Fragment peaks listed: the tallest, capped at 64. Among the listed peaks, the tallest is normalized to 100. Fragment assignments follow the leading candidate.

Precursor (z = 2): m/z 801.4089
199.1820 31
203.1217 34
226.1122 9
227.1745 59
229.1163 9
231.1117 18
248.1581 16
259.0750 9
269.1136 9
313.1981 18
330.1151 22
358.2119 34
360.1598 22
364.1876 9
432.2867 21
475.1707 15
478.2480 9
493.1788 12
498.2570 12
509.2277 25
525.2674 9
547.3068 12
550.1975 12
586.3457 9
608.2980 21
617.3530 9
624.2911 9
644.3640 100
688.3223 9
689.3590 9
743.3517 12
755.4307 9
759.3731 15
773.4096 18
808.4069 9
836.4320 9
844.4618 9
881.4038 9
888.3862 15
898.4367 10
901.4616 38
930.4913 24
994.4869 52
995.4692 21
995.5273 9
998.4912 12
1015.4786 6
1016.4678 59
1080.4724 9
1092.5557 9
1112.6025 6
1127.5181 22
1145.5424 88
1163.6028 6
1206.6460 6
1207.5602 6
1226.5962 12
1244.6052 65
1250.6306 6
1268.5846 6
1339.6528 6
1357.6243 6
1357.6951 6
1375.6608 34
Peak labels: y6 at 644.3640, y11 at 1145.5424, y12 at 1244.6052, b2 at 227.1745, y9 at 901.4616, b3 at 358.2119, y13 at 1375.6608, a2 at 199.1820, y11-H2O at 1127.5181, MVE internal at 360.1598, y4 at 432.2867, y7 at 773.4096, y2 at 248.1581, y12-H2O at 1226.5962, PDALT internal at 498.2570, y5 at 547.3068, y10-H2O at 998.4912, VE internal at 229.1163, y13++ at 688.3223, y13-H2O at 1357.6243
Assignment: LIMVEDGAEPDALTK 0.99
Mods: none | Chemical formula: C69H116N16O25S | Precursor mass error: +0.9 ppm | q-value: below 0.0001 | Precursor neutral mass: 1600.803 Da

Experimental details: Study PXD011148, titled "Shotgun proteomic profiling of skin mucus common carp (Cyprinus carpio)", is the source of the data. Taxon: Cyprinus carpio. The study examines how common carp skin mucus proteins change after exposure to the ciliate parasite Ichthyophthirius multifiliis. Fish were exposed by cohabitation with naturally infected gourami, and their skin mucus was sampled at 1 and 9 days post-exposure, alongside non-exposed controls (3 fish per group). Recorded for this sample: material: skin mucus; treatment: non-exposed control; group: non-exposed control. Proteins were subjected to digestion with trypsin. Instrument for these spectra: TripleTOF 5600.